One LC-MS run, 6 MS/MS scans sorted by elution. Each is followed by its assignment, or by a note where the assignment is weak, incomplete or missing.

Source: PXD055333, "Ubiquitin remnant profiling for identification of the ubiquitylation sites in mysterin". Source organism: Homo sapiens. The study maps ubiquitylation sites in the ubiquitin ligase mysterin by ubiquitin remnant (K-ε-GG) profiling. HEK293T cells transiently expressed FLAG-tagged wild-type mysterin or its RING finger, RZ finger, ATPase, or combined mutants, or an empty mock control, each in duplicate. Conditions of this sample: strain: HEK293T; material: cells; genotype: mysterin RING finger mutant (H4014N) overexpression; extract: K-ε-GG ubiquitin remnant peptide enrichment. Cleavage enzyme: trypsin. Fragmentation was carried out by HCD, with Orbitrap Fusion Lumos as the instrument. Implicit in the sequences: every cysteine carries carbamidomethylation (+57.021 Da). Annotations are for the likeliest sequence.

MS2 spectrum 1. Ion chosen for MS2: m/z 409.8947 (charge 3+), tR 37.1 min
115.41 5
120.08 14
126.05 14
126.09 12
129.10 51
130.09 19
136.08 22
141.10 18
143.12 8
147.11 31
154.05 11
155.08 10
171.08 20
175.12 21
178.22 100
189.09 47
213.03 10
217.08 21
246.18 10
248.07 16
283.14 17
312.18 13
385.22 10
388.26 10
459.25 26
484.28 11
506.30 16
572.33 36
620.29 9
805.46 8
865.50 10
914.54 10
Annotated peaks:
147.11,y1+
246.18,y2+
388.26,y4+
914.54,y8+
506.30,y9++
217.08,b2+
129.10,y1-H2O+
130.09,y1-NH3+
189.09,a2+
283.14,internal-PGQ
385.22,internal-K(gg)AA
484.28,internal-VK(gg)AA
Top candidate: SEPGQVK(gg)AAVK 0.99
Modified residues: a diglycine remnant of ubiquitin on K7
Formula: C52H90N16O18
Cleavages seen: 5 of 10
Taxon: Homo sapiens
Neutral mass: 1226.662 Da

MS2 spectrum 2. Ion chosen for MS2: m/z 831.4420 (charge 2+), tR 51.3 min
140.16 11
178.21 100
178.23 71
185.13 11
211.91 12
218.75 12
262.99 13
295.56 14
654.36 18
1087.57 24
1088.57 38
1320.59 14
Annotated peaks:
654.36,y5+
1087.57,y9+
185.13,b2+
Top candidate: ALYNIGNVYHAK(gg)GK 0.50; else ALYNIGNVYHAKGK(gg) 0.05; else none of these 0.45
Localization is not certain.
Neutral mass: 1660.869 Da

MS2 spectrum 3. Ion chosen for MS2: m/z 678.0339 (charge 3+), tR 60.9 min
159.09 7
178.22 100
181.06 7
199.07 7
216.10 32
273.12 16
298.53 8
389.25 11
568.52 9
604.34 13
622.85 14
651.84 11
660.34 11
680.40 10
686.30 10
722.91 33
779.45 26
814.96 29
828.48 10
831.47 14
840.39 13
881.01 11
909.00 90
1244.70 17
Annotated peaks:
389.25,y2+
604.34,y4+
831.47,y6+
1244.70,y10+
622.85,y10++
722.91,y12++
779.45,y13++
814.96,y14++
909.00,y16++
216.10,b2+
273.12,b3+
199.07,b2-NH3+
Top candidate: SQGMALSLGDKINLSQK(gg)K 0.90; else SQGMALSLGDKINLSQKK(gg) 0.05
Localization is not certain.
Modified residues: a diglycine remnant of ubiquitin on K17
Formula: C85H150N26O29S
Cleavages seen: 9 of 17
Taxon: Homo sapiens
Neutral mass: 2031.080 Da

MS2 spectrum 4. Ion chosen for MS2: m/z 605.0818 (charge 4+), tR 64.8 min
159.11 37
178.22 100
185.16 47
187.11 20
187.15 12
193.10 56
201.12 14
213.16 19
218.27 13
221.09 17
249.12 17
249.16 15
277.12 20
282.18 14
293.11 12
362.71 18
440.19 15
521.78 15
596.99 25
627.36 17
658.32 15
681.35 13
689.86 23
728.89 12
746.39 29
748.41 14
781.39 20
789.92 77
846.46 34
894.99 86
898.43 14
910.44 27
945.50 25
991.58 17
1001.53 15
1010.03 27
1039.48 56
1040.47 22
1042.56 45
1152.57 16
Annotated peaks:
945.50,y7+
1042.56,y8+
521.78,y8++
689.86,y11++
789.92,y13++
846.46,y14++
894.99,y15++
596.99,y15+++
1010.03,y17++
213.16,b2+
282.18,b3-H2O+
185.16,a2+
159.11,internal-SV-CO
187.11,internal-SV
201.12,internal-LS
Top candidate: VLSVETPLSIQAHPNKELAEK(gg) 0.55; else VLSVETPLSIQAHPNK(gg)ELAEK 0.35
Localization is not certain.
Taxon: Homo sapiens
Neutral mass: 2416.298 Da

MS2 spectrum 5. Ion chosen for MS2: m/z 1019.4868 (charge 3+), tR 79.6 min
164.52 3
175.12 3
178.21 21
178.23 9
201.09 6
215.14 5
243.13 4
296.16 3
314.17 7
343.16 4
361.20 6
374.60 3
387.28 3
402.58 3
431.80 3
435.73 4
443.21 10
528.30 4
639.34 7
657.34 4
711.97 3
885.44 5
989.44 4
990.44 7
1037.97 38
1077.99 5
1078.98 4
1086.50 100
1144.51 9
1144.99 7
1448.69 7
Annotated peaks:
175.12,y1+
361.20,y2+
1448.69,y11+
989.44,y16++
1037.97,y17++
1086.50,y18++
243.13,b2+
314.17,b3+
443.21,b4+
657.34,b6+
296.16,b3-H2O+
639.34,b6-H2O+
215.14,a2+
201.09,internal-AE
343.16,internal-DNI
Top candidate: ELAEITLDPPPNCSAGPK(gg)GDNIYEWR 0.90
Modified residues: a diglycine remnant of ubiquitin on K18
Formula: C133H202N36O45S
Cleavages seen: 10 of 25
Neutral mass: 3055.439 Da

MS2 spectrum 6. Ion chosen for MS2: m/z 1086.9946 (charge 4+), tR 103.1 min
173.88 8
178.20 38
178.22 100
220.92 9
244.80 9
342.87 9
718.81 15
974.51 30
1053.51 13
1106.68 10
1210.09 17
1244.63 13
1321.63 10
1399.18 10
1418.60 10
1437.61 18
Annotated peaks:
974.51,y7+
1053.51,y16++
1210.09,y19++
718.81,b12++
1418.60,b12-H2O+
Top candidate: ETEEEKEIADFDIFDDPESPFSTFNFQYPNQAFK(gg)R 0.60; else none of these 0.40
Neutral mass: 4343.949 Da